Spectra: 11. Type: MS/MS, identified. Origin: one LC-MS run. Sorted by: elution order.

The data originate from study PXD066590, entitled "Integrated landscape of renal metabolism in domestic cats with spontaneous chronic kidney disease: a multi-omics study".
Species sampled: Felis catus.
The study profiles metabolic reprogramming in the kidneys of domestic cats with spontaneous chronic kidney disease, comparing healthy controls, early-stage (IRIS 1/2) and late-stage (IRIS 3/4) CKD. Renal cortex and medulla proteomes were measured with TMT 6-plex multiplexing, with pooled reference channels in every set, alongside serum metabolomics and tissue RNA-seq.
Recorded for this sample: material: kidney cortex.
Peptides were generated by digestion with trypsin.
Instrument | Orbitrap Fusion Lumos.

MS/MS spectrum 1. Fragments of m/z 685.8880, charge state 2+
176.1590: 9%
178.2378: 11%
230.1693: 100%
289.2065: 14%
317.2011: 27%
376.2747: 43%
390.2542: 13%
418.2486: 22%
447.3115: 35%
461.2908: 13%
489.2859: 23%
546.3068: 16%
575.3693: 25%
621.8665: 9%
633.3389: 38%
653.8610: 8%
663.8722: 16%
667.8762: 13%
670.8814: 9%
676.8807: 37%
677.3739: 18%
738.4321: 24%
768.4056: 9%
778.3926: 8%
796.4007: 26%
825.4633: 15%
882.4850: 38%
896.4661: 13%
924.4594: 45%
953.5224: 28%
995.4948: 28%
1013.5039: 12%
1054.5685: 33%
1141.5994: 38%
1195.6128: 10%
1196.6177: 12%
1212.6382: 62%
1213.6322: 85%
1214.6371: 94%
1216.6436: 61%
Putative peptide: [+229.1629]-STAGSYQAK[+229.1629]
Confidence: 99%
Chemical formula: C54[13C]8H101N13[15N]2O19
Monoisotopic mass: 1369.7607 Da
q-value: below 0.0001
Stretches of unproven order: none
Peak assignments:
- y(1), 376.2747
- y(2), 447.3115
- y(3), 575.3693
- y(4), 738.4321
- y(5), 825.4633
- y(6), 882.4850
- y(7), 953.5224
- y(8), 1054.5685
- b(1), 317.2011
- b(2), 418.2486
- b(3), 489.2859
- b(4), 546.3068
- b(5), 633.3389
- b(6), 796.4007
- b(7), 924.4594
- b(8), 995.4948
- b(6)-H2O, 778.3926
- a(1), 289.2065
- a(2), 390.2542
- a(3), 461.2908
- a(6), 768.4056
- a(7), 896.4661
- precursor-H2O++, 676.8807
- precursor-NH3++, 677.3739
- tag ion, 230.1693

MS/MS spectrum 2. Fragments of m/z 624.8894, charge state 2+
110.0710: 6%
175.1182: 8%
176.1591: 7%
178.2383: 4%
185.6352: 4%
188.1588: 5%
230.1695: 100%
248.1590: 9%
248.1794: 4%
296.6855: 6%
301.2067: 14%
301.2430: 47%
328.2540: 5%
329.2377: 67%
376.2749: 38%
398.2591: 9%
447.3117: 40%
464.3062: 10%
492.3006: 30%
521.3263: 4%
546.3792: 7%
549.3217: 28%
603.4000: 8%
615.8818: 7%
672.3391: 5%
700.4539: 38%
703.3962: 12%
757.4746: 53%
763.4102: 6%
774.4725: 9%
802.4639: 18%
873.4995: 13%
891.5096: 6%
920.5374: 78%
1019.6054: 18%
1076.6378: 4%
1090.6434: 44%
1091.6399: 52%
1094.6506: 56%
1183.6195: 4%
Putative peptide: [+229.1629]-VYGPGVAK[+229.1629]
Confidence: 99%
Chemical formula: C53[13C]8H99N11[15N]2O14
Monoisotopic mass: 1247.7644 Da
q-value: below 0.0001
Stretches of unproven order: none
Peak assignments:
- y(1), 376.2749
- y(2), 447.3117
- y(3), 546.3792
- y(4), 603.4000
- y(5), 700.4539
- y(6), 757.4746
- y(7), 920.5374
- b(1), 329.2377
- b(2), 492.3006
- b(3), 549.3217
- b(5), 703.3962
- b(6), 802.4639
- b(7), 873.4995
- a(1), 301.2430
- a(2), 464.3062
- a(3), 521.3263
- a(6), 774.4725
- precursor-H2O++, 615.8818
- tag ion, 230.1695

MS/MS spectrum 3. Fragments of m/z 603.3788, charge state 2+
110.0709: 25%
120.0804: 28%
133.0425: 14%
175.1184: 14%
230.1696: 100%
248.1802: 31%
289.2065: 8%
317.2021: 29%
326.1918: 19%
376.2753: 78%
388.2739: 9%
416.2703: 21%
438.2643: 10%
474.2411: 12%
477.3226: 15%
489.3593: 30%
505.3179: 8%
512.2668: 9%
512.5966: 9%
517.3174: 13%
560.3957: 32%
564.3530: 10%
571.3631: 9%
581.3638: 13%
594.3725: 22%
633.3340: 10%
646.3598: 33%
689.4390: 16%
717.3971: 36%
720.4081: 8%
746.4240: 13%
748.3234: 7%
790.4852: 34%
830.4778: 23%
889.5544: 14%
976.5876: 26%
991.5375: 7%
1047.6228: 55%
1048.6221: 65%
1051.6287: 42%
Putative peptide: [+229.1629]-SVTEALK[+229.1629]
Confidence: 99%
Chemical formula: C48[13C]8H98N10[15N]2O16
Monoisotopic mass: 1204.7433 Da
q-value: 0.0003
Stretches of unproven order: none
Peak assignments:
- y(1), 376.2753
- y(2), 489.3593
- y(3), 560.3957
- y(4), 689.4390
- y(5), 790.4852
- y(6), 889.5544
- b(1), 317.2021
- b(2), 416.2703
- b(3), 517.3174
- b(4), 646.3598
- b(5), 717.3971
- b(6), 830.4778
- a(1), 289.2065
- a(2), 388.2739
- precursor-H2O++, 594.3725
- tag ion, 230.1696

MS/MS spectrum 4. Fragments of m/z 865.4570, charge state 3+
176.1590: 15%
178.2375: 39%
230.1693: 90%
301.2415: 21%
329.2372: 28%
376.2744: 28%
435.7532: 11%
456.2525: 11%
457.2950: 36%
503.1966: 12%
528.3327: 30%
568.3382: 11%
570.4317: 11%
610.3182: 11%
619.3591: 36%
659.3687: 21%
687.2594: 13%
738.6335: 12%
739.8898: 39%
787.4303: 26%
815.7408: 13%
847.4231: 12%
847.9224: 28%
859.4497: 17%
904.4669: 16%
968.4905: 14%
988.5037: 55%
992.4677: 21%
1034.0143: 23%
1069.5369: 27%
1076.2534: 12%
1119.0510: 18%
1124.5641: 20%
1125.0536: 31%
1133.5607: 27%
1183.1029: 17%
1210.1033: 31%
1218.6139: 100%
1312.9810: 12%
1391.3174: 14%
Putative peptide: [+229.1629]-VQAMQISEK[+229.1629]EEEDNEK[+229.1629]
Confidence: 99%
Chemical formula: C101[13C]12H187N24[15N]3O39S
Monoisotopic mass: 2593.3514 Da
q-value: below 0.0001
Stretches of unproven order: S7-E8, K9-E10, E11-D13, N14-E15
Peak assignments:
- y(1), 376.2744
- y(3), 619.3591
- y(6), 992.4677
- y(8)++, 739.8898
- y(10)++, 847.9224
- y(11)++, 904.4669
- y(12)++, 968.4905
- y(13)++, 1034.0143
- y(14)++, 1069.5369
- y(15)++, 1133.5607
- b(1), 329.2372
- b(2), 457.2950
- b(3), 528.3327
- b(4), 659.3687
- b(5), 787.4303
- b(13)++, 988.5037
- y(15)-H2O++, 1124.5641
- y(15)-NH3++, 1125.0536
- a(1), 301.2415
- precursor-H2O+++, 859.4497
- tag ion, 230.1693

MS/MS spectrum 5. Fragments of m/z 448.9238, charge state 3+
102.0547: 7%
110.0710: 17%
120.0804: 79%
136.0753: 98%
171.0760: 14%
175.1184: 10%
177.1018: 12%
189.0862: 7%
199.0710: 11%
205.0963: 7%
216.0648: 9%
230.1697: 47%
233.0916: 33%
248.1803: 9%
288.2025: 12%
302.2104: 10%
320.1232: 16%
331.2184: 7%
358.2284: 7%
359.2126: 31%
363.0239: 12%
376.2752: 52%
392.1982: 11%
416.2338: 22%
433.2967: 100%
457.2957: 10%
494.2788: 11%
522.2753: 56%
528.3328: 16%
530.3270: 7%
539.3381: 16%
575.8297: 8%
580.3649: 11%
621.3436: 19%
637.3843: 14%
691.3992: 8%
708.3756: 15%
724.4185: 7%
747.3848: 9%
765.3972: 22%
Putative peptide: [+229.1629]-EYVSGFGK[+229.1629]
Confidence: 99%
Chemical formula: C57[13C]8H99N11[15N]2O17
Monoisotopic mass: 1343.7491 Da
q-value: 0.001
Stretches of unproven order: none
Peak assignments:
- y(1), 376.2752
- y(2), 433.2967
- y(3), 580.3649
- y(4), 637.3843
- y(5), 724.4185
- b(1), 359.2126
- b(2), 522.2753
- b(3), 621.3436
- b(4), 708.3756
- b(5), 765.3972
- b(5)-H2O, 747.3848
- a(1), 331.2184
- a(2), 494.2788
- int(GF-CO), 177.1018
- int(GF), 205.0963
- imm E, 102.0547
- imm F, 120.0804
- imm Y, 136.0753
- tag ion, 230.1697

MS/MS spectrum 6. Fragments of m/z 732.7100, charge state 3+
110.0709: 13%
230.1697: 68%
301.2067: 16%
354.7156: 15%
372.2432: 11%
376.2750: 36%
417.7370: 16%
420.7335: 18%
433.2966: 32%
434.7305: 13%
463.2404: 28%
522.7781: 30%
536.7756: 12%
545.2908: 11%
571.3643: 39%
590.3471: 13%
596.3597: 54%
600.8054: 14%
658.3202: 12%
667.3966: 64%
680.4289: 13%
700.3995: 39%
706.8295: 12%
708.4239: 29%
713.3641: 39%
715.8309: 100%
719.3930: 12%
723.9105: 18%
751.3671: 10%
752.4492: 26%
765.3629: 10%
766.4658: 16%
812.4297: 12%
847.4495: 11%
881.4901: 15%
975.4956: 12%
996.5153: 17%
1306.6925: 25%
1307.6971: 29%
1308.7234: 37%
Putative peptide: [+229.1629]-LVEHC[+57.0215]GFQDDVAYGK[+229.1629]
Confidence: 99%
Chemical formula: C92[13C]8H152N22[15N]2O29S
Monoisotopic mass: 2195.1087 Da
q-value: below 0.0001
Stretches of unproven order: L1-E3
Peak assignments:
- y(1), 376.2750
- y(2), 433.2966
- y(3), 596.3597
- y(4), 667.3966
- y(5), 766.4658
- y(6), 881.4901
- y(7), 996.5153
- b(3), 571.3643
- b(4), 708.4239
- b(4)++, 354.7156
- b(5)++, 434.7305
- b(6)++, 463.2404
- b(7)++, 536.7756
- b(8)++, 600.8054
- b(9)++, 658.3202
- b(10)++, 715.8309
- b(11)++, 765.3629
- b(10)-H2O++, 706.8295
- a(4), 680.4289
- imm H, 110.0709
- tag ion, 230.1697

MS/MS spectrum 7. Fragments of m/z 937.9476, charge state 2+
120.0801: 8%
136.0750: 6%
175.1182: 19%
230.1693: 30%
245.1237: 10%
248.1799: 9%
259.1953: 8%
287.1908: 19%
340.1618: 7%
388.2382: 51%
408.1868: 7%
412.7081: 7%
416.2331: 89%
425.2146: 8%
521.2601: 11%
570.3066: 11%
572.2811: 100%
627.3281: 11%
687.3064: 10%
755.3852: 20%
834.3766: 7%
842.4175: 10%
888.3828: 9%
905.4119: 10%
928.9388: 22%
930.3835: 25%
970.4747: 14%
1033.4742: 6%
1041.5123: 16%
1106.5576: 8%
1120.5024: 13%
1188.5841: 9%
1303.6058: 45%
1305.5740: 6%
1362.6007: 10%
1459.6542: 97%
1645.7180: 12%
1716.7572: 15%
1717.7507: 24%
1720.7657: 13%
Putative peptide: [+229.1629]-GEPGGQSQAFDFYSR
Confidence: 99%
Chemical formula: C80[13C]4H120N21[15N]O27
Monoisotopic mass: 1873.8798 Da
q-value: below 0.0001
Stretches of unproven order: Y13-S14
Peak assignments:
- y(1), 175.1182
- y(3), 425.2146
- y(4), 572.2811
- y(5), 687.3064
- y(6), 834.3766
- y(7), 905.4119
- y(8), 1033.4742
- y(9), 1120.5024
- y(11), 1305.5740
- y(12), 1362.6007
- y(13), 1459.6542
- b(1), 287.1908
- b(2), 416.2331
- b(4), 570.3066
- b(5), 627.3281
- b(6), 755.3852
- b(7), 842.4175
- b(8), 970.4747
- b(9), 1041.5123
- b(10), 1188.5841
- b(11), 1303.6058
- y(2)-NH3, 245.1237
- y(3)-NH3, 408.1868
- y(7)-NH3, 888.3828
- a(1), 259.1953
- a(2), 388.2382
- precursor-H2O++, 928.9388
- int(PGGQ), 340.1618
- imm F, 120.0801
- imm Y, 136.0750
- tag ion, 230.1693

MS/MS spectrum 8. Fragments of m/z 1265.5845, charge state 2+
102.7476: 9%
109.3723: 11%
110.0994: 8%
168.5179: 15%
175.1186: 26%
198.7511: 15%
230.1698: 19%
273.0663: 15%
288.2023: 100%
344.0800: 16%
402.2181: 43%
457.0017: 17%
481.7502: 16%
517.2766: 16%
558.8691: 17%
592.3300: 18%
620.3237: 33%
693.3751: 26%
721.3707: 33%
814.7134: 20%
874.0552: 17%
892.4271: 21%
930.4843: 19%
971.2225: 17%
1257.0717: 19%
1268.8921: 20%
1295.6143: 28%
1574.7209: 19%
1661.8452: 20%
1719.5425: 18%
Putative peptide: [+229.1629]-GDFATGNNNDNTFSQVSEDLR
Confidence: 90%
Chemical formula: C102[13C]4H161N30[15N]O41
Monoisotopic mass: 2529.1571 Da
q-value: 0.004
Stretches of unproven order: G1-D2, F3-A4, G6-N7, N8-D10, N11-D19
Peak assignments:
- y(1), 175.1186
- y(2), 288.2023
- y(11), 1295.6143
- b(2), 402.2181
- b(4), 620.3237
- b(5), 721.3707
- b(7), 892.4271
- a(4), 592.3300
- a(5), 693.3751
- precursor-NH3++, 1257.0717
- tag ion, 230.1698

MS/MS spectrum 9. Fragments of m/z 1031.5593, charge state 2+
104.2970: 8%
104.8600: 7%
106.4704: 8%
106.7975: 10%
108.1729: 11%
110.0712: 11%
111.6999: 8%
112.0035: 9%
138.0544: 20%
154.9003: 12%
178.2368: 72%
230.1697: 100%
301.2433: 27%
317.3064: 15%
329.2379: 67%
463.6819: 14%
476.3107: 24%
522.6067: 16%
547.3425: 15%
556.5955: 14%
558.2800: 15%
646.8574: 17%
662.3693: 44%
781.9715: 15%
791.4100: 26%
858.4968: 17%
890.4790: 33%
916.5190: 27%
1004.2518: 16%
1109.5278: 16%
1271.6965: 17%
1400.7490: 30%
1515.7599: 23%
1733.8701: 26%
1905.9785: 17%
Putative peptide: [+229.1629]-VFADEVQQQAQLSTIR
Confidence: 90%
Chemical formula: C87[13C]4H149N24[15N]O29
Monoisotopic mass: 2061.1058 Da
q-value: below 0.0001
Stretches of unproven order: Q9-R16
Peak assignments:
- y(8), 916.5190
- y(11), 1271.6965
- y(12), 1400.7490
- y(13), 1515.7599
- y(15), 1733.8701
- b(1), 329.2379
- b(2), 476.3107
- b(3), 547.3425
- b(4), 662.3693
- b(5), 791.4100
- b(6), 890.4790
- a(1), 301.2433
- tag ion, 230.1697

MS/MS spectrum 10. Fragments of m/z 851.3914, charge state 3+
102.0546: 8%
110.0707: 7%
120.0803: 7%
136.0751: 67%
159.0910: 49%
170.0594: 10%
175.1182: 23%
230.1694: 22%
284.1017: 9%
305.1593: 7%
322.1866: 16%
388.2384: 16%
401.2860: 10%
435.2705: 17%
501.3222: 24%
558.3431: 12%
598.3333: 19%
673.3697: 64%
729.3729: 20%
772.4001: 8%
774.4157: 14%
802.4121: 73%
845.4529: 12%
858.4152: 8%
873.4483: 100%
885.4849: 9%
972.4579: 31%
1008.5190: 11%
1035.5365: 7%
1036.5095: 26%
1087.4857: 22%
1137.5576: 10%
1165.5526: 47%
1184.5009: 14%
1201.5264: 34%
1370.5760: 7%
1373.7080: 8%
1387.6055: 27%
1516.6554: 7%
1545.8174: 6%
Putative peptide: [+229.1629]-SALGDEAYEWNDNEMYLFR
Confidence: 99%
Chemical formula: C111[13C]4H163N26[15N]O37S
Monoisotopic mass: 2551.1528 Da
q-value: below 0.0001
Stretches of unproven order: S1-A2
Peak assignments:
- y(1), 175.1182
- y(2), 322.1866
- y(3), 435.2705
- y(4), 598.3333
- y(5), 729.3729
- y(6), 858.4152
- y(7), 972.4579
- y(8), 1087.4857
- y(9), 1201.5264
- y(10), 1387.6055
- y(11), 1516.6554
- b(2), 388.2384
- b(3), 501.3222
- b(4), 558.3431
- b(5), 673.3697
- b(6), 802.4121
- b(7), 873.4483
- b(8), 1036.5095
- b(9), 1165.5526
- y(2)-NH3, 305.1593
- y(9)-NH3, 1184.5009
- y(10)-NH3, 1370.5760
- a(6), 774.4157
- a(7), 845.4529
- a(8), 1008.5190
- a(9), 1137.5576
- imm E, 102.0546
- imm F, 120.0803
- imm Y, 136.0751
- imm W, 159.0910
- tag ion, 230.1694

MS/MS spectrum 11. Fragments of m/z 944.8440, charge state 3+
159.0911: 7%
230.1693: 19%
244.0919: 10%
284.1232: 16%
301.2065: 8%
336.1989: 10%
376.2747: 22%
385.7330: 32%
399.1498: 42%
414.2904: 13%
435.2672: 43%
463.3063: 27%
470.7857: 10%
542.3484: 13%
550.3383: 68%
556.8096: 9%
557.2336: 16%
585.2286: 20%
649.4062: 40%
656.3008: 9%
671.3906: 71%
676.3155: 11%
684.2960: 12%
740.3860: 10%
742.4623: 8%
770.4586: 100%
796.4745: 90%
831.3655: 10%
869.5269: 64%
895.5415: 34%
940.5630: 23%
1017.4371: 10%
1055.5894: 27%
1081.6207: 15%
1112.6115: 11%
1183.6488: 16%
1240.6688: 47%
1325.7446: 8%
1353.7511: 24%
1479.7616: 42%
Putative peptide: [+229.1629]-AIQEVVADGAGLPGEDWVFVSSK[+229.1629]
Confidence: 99%
Chemical formula: C123[13C]8H204N28[15N]2O39
Monoisotopic mass: 2831.5111 Da
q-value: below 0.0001
Stretches of unproven order: P13-D16
Peak assignments:
- y(1), 376.2747
- y(2), 463.3063
- y(3), 550.3383
- y(4), 649.4062
- y(5), 796.4745
- y(6), 895.5415
- y(7), 1081.6207
- y(11), 1479.7616
- y(11)++, 740.3860
- b(1), 301.2065
- b(2), 414.2904
- b(3), 542.3484
- b(4), 671.3906
- b(5), 770.4586
- b(6), 869.5269
- b(7), 940.5630
- b(8), 1055.5894
- b(9), 1112.6115
- b(10), 1183.6488
- b(11), 1240.6688
- b(12), 1353.7511
- a(5), 742.4623
- int(ADG), 244.0919
- int(PGE), 284.1232
- int(PGED), 399.1498
- int(PGEDW), 585.2286
- int(PGEDWV), 684.2960
- imm W, 159.0911
- tag ion, 230.1693